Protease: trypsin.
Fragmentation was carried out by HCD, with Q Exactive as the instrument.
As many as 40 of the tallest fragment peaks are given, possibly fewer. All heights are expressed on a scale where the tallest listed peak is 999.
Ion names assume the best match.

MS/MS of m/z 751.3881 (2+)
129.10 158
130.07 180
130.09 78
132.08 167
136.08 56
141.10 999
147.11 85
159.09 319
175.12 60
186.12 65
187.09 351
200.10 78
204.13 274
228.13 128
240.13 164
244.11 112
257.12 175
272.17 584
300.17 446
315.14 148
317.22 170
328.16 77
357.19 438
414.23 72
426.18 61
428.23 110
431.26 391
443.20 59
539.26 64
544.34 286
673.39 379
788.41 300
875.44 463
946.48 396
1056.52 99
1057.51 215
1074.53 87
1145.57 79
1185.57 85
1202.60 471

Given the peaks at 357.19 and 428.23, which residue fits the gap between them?
Gap: 71.04 | Match: alanine (A) | Residue mass: 71.04

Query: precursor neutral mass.
Computed: 1500.762 Da. Method: (m/z − 1.00728) × 2.

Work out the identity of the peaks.
y(1) 147.11; y(2) 204.13; y(3) 317.22; y(4) 431.26; y(5) 544.34; y(6) 673.39; y(7) 788.41; y(8) 875.44; y(9) 946.48; y(10) 1074.53; y(11) 1145.57; y(12) 1202.60; b(2) 300.17; b(3) 357.19; b(4) 428.23; y(1)-H2O 129.10; y(1)-NH3 130.09; y(2)-H2O 186.12; y(4)-NH3 414.23; y(10)-H2O 1056.52; y(10)-NH3 1057.51; b(5)-NH3 539.26; a(2) 272.17; internal-AQ 200.10; internal-IN 228.13; internal-GAQ 257.12; internal-WGA 315.14; internal-GAQA 328.16; internal-WGAQ 443.20; immonium W 159.09

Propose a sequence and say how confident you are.
LWGAQASN(deam)EINLGK 0.99

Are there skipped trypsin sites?
It has none.

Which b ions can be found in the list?
b2, b3 and b4.